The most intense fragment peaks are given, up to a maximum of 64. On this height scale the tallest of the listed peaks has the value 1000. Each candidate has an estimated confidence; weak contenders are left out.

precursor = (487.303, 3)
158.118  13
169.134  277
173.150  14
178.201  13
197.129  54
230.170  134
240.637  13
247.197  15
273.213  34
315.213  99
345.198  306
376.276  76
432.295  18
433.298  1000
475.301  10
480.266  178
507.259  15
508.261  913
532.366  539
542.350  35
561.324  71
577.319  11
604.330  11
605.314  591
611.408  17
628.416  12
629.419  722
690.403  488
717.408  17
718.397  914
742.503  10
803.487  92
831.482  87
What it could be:
1) [TMT6plex]-DYPLIPVGK[TMT6plex] (99%)
Modified residues: a TMT 6/10/11-plex tag on the N-terminus and a TMT 6/10/11-plex tag on K9 | Matched intensity: 96% | Bond coverage: 8 of 8 | Observed mass: 1458.887 Da
Matched peaks:
158.118  13 "?"
169.134  277 "internal PV-CO"
173.150  14 "?"
178.201  13 "?"
197.129  54 "internal PV"
230.170  134 "whole tag"
240.637  13 "?"
247.197  15 "?"
273.213  34 "?"
315.213  99 "y4++"
345.198  306 "b1"
376.276  76 "y1"
432.295  18 "?"
433.298  1000 "y2"
475.301  10 "?"
480.266  178 "a2"
507.259  15 "?"
508.261  913 "b2"
532.366  539 "y3"
542.350  35 "?"
561.324  71 "?"
577.319  11 "a3"
604.330  11 "?"
605.314  591 "b3"
611.408  17 "y4-H2O"
628.416  12 "?"
629.419  722 "y4"
690.403  488 "a4"
717.408  17 "?"
718.397  914 "b4"
742.503  10 "y5"
803.487  92 "a5"
831.482  87 "b5"

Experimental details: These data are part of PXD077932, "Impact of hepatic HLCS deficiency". This sample is of Mus musculus origin. Sample details: run type: fraction series; material: liver; genotype: Hlcs floxed; time: 24 h fasted; tmt mix: eGFP-injected control and iCre-injected Hlcs liver knockout; fraction: 8. For digestion, trypsin was used. The spectra come from Orbitrap Fusion Lumos, and fragmentation was by HCD.